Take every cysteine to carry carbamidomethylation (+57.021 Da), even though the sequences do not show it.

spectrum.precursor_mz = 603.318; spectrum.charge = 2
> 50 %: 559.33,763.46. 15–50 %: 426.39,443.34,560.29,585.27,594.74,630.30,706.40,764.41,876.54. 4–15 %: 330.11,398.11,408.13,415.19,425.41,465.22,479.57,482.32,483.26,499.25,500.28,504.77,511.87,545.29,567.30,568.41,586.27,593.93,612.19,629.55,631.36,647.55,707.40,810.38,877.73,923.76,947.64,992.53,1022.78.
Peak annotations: 559.33 [y(5)]; 706.40 [y(6)]; 763.46 [y(7)]; 876.54 [y(8)]; 947.64 [y(9)]; 330.11 [b(4)]; 443.34 [b(5)]; 500.28 [b(6)]; 482.32 [b(6)-H2O]; 630.30 [b(7)-NH3]; 415.19 [a(5)]; 560.29 [y(5) 13C]; 631.36 [b(7)-NH3 13C]; 707.40 [y(6) 13C]; 764.41 [y(7) 13C]; 877.73 [y(8) 13C]
Shortlist:
1) SGNALGFPTSVR: good, 90%
Mods: none
Molecular formula: C52H84N16O17
Calculated mass: 1204.6200 Da
Intensity explained: 64%
Bond coverage: 5 of 11
Residues the ladder does not order: S1-N3, P8-R12

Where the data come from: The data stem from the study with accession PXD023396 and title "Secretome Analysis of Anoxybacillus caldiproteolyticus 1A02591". The material is from Thermaerobacillus caldiproteolyticus. Experimental condition: strain: 1A02591; material: culture supernatant (secretome); medium: casein medium (0.3% casein, 0.2% yeast extract, artificial seawater, pH 7.5); time: 12 h growth at 55°C; extract: TCA/acetone precipitated proteins, trypsin digest; genome: JAEILW000000000. The proteins underwent trypsin digestion. Acquisition details: instrument LTQ Orbitrap Elite, fragmentation CID. Fragment m/z values are accurate only to about 0.5.